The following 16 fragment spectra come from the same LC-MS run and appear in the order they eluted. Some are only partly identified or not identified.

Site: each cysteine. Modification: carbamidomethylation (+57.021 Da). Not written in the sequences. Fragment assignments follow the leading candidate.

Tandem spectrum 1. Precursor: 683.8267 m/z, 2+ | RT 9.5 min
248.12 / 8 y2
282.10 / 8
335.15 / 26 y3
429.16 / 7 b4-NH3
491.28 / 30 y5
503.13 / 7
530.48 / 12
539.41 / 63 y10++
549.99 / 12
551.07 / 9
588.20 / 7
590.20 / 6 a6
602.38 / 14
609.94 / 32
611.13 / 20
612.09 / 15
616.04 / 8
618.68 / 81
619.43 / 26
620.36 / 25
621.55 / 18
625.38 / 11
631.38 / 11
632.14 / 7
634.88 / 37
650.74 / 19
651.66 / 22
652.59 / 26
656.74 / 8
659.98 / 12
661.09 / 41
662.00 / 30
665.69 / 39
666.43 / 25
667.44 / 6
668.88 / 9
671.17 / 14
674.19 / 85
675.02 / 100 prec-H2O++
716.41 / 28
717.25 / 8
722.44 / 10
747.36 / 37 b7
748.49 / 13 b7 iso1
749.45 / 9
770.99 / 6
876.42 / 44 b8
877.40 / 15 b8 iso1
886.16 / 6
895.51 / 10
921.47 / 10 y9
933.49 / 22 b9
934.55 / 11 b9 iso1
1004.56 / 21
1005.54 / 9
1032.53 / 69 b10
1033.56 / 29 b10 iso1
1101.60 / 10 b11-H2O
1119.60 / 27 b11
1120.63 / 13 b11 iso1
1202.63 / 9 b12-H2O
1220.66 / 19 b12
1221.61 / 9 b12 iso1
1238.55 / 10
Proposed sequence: SSDRTAEEGVSTK, almost certain
Modified residues: none
Chemical formula: C53H91N17O25
Cleavages seen: 8 of 12
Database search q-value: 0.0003
Species: Bacillus subtilis

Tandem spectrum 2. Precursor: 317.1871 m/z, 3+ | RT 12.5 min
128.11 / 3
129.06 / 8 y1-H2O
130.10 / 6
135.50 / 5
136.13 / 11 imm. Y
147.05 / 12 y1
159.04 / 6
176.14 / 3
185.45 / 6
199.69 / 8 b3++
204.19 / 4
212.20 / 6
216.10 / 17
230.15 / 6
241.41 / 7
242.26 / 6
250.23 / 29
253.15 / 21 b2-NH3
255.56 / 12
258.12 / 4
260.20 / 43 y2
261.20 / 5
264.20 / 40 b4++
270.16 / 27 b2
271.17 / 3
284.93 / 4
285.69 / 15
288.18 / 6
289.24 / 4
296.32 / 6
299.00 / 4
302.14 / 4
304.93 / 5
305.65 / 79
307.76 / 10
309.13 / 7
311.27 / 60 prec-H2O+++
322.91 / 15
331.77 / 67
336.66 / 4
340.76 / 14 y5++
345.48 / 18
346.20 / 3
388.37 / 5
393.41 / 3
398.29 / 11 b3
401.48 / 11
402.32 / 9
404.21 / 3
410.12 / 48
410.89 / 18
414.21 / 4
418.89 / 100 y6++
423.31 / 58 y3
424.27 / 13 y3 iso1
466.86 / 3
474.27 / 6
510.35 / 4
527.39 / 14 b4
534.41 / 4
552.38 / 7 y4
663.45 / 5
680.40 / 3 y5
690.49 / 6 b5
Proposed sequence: LRQEYLK, almost certain
Modified residues: none
Chemical formula: C43H72N12O12
Cleavages seen: 6 of 6
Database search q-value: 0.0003
Species: Bacillus subtilis

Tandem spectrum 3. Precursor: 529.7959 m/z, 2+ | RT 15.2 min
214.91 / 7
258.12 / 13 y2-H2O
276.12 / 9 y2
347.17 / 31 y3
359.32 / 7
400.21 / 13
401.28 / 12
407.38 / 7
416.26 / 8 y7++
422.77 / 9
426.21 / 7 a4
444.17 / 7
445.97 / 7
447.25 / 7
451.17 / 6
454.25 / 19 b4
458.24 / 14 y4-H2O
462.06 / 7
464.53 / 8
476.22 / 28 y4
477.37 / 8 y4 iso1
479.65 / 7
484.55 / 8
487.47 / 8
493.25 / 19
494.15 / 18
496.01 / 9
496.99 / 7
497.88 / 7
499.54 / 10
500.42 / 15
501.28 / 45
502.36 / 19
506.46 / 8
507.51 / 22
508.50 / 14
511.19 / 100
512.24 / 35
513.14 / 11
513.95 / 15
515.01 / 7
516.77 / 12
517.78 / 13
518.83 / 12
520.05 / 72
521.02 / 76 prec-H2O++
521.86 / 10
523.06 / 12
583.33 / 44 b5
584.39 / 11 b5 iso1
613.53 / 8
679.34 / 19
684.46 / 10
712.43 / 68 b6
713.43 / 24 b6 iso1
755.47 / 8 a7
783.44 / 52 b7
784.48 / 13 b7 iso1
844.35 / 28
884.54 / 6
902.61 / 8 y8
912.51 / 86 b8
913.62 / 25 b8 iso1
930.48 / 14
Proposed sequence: RALIEEAEK, almost certain
Modified residues: none
Chemical formula: C45H79N13O16
Cleavages seen: 7 of 8
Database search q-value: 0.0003
Species: Bacillus subtilis

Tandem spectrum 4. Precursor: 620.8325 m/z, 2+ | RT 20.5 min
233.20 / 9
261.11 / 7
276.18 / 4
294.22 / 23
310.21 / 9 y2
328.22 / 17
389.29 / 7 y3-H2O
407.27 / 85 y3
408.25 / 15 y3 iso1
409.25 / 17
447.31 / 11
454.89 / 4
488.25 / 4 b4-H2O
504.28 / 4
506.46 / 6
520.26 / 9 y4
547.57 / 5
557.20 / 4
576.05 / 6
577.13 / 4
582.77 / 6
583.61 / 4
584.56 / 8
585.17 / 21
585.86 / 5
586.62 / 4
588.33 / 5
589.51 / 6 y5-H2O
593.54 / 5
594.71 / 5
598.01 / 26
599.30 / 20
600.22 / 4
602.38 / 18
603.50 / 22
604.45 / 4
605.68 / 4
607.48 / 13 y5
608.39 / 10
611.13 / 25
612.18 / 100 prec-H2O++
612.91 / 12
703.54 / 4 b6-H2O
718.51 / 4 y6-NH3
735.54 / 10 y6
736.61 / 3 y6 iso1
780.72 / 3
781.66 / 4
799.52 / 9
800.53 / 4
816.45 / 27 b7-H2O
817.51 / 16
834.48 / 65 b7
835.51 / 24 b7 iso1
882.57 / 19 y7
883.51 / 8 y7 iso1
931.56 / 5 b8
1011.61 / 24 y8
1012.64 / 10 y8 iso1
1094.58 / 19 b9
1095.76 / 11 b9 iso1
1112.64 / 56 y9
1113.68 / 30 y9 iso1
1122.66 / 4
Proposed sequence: KTEFQSIPYK, almost certain
Modified residues: none
Chemical formula: C58H89N13O17
Cleavages seen: 9 of 9
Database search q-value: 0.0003
Species: Bacillus subtilis

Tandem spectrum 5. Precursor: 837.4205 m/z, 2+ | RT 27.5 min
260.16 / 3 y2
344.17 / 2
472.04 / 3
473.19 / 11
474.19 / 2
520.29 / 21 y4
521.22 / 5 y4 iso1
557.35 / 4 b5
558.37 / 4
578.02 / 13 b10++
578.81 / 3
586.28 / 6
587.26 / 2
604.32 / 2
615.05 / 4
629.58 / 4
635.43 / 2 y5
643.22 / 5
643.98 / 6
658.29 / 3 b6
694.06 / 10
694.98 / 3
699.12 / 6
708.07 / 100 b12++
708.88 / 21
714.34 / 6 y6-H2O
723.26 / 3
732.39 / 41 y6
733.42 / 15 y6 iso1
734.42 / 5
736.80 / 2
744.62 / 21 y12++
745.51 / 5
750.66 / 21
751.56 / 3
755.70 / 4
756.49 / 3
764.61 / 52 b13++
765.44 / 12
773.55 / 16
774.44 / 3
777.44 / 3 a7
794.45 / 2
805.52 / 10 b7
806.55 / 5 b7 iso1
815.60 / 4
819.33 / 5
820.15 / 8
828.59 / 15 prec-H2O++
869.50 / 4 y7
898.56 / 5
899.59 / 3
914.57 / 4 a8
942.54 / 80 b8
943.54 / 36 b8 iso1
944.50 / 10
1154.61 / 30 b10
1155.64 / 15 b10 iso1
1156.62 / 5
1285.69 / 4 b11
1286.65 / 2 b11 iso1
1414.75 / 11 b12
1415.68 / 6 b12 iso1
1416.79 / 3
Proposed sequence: GELTRTFHPDMEIK, almost certain
Modified residues: none
Chemical formula: C73H116N20O23S
Cleavages seen: 10 of 13
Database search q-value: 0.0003
Species: Bacillus subtilis

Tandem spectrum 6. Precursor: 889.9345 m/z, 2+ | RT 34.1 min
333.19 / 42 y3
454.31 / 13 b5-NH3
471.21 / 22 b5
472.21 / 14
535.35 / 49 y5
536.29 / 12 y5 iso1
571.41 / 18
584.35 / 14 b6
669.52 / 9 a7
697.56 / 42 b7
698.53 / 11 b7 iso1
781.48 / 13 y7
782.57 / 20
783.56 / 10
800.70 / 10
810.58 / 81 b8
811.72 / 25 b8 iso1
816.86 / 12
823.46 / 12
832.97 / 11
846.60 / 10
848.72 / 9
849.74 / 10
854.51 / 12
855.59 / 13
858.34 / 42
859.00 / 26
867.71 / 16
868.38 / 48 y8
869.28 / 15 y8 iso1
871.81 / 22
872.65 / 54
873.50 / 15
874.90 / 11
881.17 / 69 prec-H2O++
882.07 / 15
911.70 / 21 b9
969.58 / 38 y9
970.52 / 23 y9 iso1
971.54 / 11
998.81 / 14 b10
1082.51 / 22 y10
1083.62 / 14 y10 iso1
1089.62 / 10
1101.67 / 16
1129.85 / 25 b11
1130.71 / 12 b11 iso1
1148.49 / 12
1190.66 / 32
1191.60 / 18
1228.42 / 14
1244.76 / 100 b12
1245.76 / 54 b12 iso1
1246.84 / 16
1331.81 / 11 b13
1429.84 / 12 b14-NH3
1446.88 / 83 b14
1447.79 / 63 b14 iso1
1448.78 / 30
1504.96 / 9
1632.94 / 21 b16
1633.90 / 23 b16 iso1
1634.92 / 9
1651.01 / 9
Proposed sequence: RGAGEILLTSMDSDGEK, almost certain
Modified residues: none
Chemical formula: C72H123N21O29S
Cleavages seen: 11 of 16
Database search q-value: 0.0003
Species: Bacillus subtilis

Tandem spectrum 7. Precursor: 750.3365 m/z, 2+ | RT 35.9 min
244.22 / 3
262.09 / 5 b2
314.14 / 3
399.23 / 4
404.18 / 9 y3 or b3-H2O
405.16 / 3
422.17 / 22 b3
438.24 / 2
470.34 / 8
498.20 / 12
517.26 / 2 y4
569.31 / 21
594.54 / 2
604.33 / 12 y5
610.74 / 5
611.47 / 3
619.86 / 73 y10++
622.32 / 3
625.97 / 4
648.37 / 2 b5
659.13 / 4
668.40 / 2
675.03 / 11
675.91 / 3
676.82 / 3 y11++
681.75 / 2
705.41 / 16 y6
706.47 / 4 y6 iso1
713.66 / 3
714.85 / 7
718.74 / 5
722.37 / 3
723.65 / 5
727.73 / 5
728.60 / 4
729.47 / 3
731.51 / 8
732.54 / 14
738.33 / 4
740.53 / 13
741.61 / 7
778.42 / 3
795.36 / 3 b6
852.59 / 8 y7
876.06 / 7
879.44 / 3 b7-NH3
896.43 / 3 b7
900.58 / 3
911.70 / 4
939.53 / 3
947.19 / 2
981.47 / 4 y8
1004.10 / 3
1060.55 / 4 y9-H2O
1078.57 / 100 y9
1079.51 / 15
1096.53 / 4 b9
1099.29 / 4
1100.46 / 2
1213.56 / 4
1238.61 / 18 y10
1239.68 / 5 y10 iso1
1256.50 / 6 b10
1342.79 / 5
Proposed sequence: FNCPEFTSLCPK, almost certain
Modified residues: only the fixed ones
Chemical formula: C66H98N16O20S2
Cleavages seen: 10 of 11
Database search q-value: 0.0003
Species: Bacillus subtilis

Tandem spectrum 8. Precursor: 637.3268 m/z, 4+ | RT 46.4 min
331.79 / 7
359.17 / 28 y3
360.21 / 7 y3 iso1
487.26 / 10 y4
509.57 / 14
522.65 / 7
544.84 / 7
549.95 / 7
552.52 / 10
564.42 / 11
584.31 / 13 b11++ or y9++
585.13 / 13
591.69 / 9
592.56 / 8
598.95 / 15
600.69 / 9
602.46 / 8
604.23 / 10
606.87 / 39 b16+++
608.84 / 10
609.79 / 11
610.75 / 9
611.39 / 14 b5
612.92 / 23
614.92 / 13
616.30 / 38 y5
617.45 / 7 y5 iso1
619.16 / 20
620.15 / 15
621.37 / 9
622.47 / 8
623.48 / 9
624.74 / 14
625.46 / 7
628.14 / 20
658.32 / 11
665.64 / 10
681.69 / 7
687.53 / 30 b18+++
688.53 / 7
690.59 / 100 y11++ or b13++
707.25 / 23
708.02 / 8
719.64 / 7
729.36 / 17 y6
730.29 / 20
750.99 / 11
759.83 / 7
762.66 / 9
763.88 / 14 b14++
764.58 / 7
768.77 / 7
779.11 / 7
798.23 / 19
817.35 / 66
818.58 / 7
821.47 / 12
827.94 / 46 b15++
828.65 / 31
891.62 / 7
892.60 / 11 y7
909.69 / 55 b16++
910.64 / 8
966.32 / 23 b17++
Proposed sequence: HFRGIAQQGGDVIFQYLEQPRS, highly likely
Modified residues: none
Chemical formula: C114H172N34O33
Cleavages seen: 7 of 21
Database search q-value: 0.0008
Species: Bacillus subtilis

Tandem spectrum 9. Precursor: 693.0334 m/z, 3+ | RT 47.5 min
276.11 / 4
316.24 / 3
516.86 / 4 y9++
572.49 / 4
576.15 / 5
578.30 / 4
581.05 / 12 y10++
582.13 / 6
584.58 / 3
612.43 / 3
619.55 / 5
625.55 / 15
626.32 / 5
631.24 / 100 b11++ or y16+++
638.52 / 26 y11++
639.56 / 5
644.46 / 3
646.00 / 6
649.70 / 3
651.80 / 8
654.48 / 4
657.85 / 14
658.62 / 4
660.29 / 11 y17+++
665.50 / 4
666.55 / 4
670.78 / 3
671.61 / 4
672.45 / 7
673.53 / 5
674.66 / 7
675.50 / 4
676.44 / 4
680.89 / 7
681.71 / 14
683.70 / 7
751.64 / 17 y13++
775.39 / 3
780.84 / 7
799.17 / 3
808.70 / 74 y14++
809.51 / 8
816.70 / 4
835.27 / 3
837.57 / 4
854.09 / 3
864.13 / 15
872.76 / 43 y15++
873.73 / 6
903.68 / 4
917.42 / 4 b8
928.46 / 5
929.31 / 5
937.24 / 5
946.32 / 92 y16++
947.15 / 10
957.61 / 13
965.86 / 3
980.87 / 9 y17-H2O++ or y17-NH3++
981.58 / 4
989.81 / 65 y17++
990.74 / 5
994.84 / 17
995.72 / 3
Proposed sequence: VSFQNLLDQESSRLEAIK, almost certain
Modified residues: none
Chemical formula: C90H149N25O31
Cleavages seen: 8 of 17
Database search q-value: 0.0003
Species: Bacillus subtilis

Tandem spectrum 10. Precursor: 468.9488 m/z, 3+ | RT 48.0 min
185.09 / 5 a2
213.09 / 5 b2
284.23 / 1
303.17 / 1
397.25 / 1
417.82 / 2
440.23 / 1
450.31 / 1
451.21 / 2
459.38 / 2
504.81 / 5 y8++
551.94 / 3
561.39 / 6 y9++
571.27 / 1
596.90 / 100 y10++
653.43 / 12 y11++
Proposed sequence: VLALFRFINPSK, highly likely
Modified residues: none
Chemical formula: C68H109N17O15
Cleavages seen: 4 of 11
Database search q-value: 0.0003
Species: Bacillus subtilis

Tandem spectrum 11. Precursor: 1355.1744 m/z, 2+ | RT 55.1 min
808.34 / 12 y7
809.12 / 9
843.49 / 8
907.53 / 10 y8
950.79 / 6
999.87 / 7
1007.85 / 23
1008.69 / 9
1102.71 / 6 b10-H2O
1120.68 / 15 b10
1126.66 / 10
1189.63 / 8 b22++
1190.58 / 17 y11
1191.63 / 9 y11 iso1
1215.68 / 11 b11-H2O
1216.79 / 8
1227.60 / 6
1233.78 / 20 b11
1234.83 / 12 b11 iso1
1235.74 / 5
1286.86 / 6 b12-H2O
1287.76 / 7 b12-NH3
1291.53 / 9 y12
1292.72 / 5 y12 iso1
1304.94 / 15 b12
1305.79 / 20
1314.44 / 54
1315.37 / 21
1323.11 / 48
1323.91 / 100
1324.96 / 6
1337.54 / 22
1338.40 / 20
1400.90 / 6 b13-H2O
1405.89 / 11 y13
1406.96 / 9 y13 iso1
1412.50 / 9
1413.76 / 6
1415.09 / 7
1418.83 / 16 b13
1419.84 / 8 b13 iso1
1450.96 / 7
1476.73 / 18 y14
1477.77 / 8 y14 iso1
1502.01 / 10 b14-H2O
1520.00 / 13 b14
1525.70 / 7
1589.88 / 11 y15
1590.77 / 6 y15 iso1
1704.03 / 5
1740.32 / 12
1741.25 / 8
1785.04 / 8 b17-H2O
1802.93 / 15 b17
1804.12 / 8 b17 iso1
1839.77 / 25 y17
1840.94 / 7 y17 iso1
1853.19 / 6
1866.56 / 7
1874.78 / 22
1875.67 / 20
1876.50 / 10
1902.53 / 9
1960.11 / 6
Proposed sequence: ELLNTLADHLLANTPADVEEAM[+15.9949]GQK, highly likely
Modified residues: oxidation on M22
Chemical formula: C115H189N31O42S
Cleavages seen: 9 of 24
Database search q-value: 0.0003
Species: Bacillus subtilis

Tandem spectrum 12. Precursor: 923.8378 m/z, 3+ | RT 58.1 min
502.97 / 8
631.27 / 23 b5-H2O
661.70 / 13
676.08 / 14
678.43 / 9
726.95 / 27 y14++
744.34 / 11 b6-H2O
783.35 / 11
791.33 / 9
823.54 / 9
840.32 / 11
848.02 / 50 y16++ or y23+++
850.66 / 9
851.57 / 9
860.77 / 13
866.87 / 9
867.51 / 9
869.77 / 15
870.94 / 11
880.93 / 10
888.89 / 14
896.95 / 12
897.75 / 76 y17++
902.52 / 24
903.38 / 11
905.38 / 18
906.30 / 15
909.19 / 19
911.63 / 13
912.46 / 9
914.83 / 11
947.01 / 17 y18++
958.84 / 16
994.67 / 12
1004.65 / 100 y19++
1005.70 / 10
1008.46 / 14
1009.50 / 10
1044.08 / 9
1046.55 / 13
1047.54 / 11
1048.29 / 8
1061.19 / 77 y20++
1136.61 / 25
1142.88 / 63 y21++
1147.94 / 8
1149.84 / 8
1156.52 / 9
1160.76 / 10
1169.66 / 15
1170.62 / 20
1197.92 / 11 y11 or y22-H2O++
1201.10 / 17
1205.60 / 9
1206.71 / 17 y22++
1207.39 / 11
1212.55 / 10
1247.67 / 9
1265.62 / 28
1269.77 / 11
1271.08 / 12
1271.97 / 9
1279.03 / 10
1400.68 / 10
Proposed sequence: EVEQYIDVVEIGTPVVINEGLRAVK, highly likely
Modified residues: none
Chemical formula: C124H205N31O40
Cleavages seen: 7 of 24
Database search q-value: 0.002
Species: Bacillus subtilis

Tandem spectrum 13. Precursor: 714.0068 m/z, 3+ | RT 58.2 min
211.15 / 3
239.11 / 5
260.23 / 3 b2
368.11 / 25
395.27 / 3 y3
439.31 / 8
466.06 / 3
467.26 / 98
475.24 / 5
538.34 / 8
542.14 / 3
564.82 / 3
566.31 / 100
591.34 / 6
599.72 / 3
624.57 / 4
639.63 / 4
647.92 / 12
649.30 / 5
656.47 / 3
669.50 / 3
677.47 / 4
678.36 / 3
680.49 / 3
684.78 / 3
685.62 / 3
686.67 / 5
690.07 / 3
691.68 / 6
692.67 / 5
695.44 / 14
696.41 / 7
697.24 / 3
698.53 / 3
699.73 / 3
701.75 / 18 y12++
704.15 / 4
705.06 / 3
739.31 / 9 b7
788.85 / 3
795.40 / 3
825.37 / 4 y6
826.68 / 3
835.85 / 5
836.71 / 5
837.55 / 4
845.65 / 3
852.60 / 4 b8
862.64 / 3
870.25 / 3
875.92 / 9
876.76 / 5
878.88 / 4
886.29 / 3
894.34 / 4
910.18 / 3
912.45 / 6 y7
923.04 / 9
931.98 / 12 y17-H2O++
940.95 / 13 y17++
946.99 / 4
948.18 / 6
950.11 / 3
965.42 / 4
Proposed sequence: MQPLVGIIMGSTSDWETM[+15.9949]K, highly likely
Modified residues: oxidation on M18
Chemical formula: C92H150N22O30S3
Cleavages seen: 6 of 18
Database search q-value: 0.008
Species: Bacillus subtilis

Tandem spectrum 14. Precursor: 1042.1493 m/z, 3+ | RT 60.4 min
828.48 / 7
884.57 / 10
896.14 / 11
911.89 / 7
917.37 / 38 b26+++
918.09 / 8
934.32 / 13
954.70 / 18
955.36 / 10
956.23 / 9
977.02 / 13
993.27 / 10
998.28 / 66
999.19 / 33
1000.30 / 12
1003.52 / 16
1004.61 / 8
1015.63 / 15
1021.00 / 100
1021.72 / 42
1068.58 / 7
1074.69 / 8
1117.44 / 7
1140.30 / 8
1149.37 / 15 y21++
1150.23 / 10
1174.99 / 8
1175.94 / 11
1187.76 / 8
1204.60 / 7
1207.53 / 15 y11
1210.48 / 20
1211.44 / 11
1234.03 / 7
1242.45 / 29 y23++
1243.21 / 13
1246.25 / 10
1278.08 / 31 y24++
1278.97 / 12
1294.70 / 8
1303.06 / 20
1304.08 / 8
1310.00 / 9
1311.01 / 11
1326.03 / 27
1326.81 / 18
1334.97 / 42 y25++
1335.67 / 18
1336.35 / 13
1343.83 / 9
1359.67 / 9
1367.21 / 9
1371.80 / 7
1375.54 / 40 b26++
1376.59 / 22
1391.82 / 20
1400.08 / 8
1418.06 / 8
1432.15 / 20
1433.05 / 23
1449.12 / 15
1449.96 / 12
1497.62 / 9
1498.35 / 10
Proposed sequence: MPDLNAADVEAAM[+15.9949]RMVEGTARSM[+15.9949]GIVIED, about even; alternatively MPDLNAADVEAAMRM[+15.9949]VEGTARSM[+15.9949]GIVIED, less likely; alternatively MPDLNAADVEAAM[+15.9949]RM[+15.9949]VEGTARSMGIVIED, less likely
The site of the modification is ambiguous.
Species: Bacillus subtilis

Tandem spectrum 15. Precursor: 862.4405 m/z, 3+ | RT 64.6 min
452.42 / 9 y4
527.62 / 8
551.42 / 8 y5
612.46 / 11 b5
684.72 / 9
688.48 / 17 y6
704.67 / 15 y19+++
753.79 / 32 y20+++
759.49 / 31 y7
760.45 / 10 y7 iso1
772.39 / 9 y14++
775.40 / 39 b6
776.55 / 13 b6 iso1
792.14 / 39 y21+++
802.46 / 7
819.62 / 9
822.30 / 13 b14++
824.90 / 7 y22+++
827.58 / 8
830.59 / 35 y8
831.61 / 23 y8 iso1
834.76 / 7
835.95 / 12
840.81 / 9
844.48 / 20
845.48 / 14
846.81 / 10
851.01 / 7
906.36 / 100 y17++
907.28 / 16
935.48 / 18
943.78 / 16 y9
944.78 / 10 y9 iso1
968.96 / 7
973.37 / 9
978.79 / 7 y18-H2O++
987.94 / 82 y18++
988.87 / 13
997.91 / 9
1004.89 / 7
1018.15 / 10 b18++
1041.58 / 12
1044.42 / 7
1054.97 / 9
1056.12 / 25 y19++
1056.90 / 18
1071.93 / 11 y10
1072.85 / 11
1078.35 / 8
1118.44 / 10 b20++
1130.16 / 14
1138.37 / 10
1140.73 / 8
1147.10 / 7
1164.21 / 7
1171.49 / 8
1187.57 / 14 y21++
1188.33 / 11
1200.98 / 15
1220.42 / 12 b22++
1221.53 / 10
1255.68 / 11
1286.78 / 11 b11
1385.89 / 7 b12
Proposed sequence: IVDFHYPGLDEVEQLAAHVTGFK, almost certain
Modified residues: none
Chemical formula: C120H177N29O35
Cleavages seen: 18 of 22
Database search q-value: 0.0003
Species: Bacillus subtilis

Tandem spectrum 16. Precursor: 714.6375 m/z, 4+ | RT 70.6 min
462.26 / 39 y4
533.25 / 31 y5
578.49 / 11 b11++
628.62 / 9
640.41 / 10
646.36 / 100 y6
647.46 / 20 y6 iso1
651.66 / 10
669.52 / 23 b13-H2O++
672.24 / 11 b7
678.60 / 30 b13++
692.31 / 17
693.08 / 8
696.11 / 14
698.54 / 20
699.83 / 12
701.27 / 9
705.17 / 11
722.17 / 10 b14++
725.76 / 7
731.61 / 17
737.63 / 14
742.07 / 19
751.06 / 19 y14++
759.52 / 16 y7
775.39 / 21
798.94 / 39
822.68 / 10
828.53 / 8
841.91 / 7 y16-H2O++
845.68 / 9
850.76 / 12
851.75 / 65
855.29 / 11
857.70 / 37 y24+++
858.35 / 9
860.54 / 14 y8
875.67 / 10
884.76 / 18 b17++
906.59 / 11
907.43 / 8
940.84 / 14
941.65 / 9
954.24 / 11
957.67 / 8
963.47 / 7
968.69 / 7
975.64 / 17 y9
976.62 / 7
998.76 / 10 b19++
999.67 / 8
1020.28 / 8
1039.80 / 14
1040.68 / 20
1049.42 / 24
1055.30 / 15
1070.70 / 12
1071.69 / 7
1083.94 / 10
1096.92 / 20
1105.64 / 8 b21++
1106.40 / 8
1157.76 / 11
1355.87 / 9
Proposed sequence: DGISAEVVDLRTVSPLDIDTIIASVEK, almost certain
Modified residues: none
Chemical formula: C124H211N31O45
Cleavages seen: 12 of 26
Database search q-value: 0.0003
Species: Bacillus subtilis

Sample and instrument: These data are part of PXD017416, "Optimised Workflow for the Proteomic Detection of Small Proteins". Sample origin: Bacillus subtilis subsp. subtilis str. 168. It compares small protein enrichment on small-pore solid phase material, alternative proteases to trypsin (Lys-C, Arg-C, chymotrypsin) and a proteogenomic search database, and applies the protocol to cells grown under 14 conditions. The sample: strain: 168 trp+; material: cells (intracellular proteins); extract: Lys-C digest; method: LTQ Orbitrap Elite, CID. Protease for the digest: trypsin. How were the ions fragmented? By CID. Fragment tolerance: 0.5 m/z.